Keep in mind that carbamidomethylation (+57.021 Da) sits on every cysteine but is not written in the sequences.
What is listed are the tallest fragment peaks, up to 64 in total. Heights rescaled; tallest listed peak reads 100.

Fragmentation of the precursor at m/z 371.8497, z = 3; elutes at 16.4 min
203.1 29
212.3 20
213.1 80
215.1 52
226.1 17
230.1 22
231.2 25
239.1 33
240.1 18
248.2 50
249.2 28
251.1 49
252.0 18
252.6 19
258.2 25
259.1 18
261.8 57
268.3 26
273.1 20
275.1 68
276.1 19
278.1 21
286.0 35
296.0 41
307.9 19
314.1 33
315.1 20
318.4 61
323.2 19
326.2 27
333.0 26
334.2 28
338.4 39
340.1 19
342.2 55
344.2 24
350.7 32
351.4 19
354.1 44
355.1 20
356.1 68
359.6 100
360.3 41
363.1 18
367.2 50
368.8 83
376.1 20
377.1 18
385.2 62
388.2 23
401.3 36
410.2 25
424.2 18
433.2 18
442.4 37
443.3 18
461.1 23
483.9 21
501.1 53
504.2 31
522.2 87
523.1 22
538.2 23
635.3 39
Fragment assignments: y2 +TK at 248.2 | y3 +H at 385.2 | y4 +H at 522.2 | y4++ at 261.8 | y5 +I at 635.3 | y5++ at 318.4 | y6++ +T at 368.8 | y7++ +M[Oxidation] at 442.4 | y2-H2O at 230.1 | a2 at 203.1 | y4 isotope at 523.1
Interpretation: ETM[Oxidation]TIHHTK (0.99)
Modifications: oxidation on M3; Molecular formula: C46H76N14O16S; Theoretical neutral mass: 1112.5284 Da; Mass error: -1.1 ppm; Cleavages seen: 6 of 8; Source protein: Superoxide dismutase [Mn] (sodA, P54375); Position in protein: 22-30; Precursor neutral mass: 1112.527 Da; Order not shown by the fragments: E1-T2, T8-K9

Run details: Sample: Bacillus subtilis subsp. subtilis NCIB 3610 = ATCC 6051 = DSM 10. Protease used: trypsin. These are HCD spectra. Fragments were measured at unit resolution, so match them within 0.5 m/z.